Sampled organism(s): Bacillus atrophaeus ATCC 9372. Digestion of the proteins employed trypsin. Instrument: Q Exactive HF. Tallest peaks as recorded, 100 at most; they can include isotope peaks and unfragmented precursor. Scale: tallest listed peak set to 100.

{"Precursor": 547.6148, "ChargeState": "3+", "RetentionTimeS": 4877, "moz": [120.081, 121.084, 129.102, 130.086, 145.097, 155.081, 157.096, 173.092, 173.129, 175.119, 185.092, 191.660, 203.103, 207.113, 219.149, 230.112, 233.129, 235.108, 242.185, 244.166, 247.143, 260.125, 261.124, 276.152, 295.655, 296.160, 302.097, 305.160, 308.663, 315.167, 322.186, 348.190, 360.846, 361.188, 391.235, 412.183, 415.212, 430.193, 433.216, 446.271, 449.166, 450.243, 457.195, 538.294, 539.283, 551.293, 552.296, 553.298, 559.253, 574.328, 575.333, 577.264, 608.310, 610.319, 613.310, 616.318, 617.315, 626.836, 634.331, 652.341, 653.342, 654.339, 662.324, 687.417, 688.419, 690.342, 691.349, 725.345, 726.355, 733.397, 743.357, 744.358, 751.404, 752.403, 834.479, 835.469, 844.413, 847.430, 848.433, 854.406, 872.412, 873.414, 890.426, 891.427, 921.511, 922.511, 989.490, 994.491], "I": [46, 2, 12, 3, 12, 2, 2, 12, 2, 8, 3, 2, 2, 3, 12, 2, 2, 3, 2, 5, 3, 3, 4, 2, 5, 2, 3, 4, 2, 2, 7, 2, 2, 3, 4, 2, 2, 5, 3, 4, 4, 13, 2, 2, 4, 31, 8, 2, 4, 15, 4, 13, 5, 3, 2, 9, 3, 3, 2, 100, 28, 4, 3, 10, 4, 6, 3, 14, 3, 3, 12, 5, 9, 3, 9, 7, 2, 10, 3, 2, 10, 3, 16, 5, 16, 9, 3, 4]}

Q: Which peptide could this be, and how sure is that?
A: EALKDADFVTTQFR 99%

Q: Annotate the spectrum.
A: imm F at 120.081, imm F isotope at 121.084, a(2) at 173.092, y(1) at 175.119, int TT-18 at 185.092, int TT at 203.103, int FV-28 at 219.149, int TQ at 230.112, int LK at 242.185, int FV at 247.143, y(4)(2+) at 276.152, int DAD at 302.097, y(2)-17 at 305.160, int KDA at 315.167, y(2) at 322.186, int FVT at 348.190, int KDAD at 430.193, y(3)-17 at 433.216, int DADF at 449.166, y(3) at 450.243, b(5)-18 at 539.283, y(4) at 551.293, y(4) isotope at 552.296, y(4) 2nd isotope at 553.298, b(6)-18 at 610.319, y(5)-18 at 634.331, y(5) at 652.341, y(5) isotope at 653.342, b(7)-18 at 725.345, y(6)-18 at 733.397, b(7) at 743.357, b(7) isotope at 744.358, y(6) at 751.404, y(6) isotope at 752.403, b(8)-18 at 872.412, b(8)-18 isotope at 873.414, b(8) at 890.426, b(8) isotope at 891.427, b(9) at 989.490

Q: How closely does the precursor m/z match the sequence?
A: Error +1.2 ppm vs. calculated m/z 547.6141.

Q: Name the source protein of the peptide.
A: 6-phospho-beta-glucosidase (BATR1942_17235, A0ABM5M2X5), residues 76 to 89.

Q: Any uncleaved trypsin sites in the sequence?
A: Count: 1. Location: after K4.

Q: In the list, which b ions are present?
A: b7, b8 and b9.